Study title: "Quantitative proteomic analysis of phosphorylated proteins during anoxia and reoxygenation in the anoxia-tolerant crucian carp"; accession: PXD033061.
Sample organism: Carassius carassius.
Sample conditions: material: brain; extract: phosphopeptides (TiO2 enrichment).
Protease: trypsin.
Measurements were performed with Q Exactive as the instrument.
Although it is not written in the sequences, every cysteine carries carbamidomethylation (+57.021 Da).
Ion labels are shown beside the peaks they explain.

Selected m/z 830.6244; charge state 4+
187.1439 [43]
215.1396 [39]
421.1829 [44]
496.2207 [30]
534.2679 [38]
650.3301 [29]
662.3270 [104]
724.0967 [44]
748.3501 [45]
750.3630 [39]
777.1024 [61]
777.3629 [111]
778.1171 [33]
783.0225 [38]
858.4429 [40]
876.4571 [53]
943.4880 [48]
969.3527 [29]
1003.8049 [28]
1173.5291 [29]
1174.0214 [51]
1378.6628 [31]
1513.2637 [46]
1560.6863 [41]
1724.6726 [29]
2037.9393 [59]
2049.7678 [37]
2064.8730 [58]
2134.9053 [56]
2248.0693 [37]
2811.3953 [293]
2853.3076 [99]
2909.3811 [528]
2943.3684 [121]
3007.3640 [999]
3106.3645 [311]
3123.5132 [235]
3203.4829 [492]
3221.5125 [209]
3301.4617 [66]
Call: unassigned
Neutral mass: 3318.468 Da